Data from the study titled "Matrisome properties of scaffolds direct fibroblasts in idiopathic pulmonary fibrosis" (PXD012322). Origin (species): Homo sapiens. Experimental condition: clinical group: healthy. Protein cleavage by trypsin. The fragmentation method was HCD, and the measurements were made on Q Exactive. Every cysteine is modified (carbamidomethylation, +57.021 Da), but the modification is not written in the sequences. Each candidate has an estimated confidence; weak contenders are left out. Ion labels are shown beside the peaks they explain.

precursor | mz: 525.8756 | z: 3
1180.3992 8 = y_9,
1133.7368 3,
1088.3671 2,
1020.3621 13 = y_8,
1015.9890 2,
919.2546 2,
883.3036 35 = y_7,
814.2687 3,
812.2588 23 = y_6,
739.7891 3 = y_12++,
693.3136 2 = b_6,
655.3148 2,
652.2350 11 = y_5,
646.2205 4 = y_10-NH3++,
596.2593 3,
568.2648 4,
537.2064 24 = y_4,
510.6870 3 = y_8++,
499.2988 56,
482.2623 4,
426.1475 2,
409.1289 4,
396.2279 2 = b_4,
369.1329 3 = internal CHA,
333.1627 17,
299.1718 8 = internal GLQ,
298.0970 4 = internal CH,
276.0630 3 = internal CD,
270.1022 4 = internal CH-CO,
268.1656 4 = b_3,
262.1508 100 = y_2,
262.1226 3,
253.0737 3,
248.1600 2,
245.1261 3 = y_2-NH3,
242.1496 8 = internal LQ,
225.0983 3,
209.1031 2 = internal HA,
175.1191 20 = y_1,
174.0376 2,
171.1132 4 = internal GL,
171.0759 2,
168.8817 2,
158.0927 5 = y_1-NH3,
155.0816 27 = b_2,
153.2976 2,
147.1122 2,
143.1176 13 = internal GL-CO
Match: PGLQCHACDCDSR [99%]
PTMs: only the fixed ones; Chemical formula: C59H94N22O23S3; Calculated monoisotopic mass: 1574.6024 Da; Intensity explained: 73%; Cleavages seen: 11 of 12; Protein match: Laminin subunit beta-2 (LAMB2, P55268); Residues: 1136-1148; Neutral mass: 1574.605 Da; Peptide ends: one end was not made by the enzyme; Order not shown by the fragments: C10-D11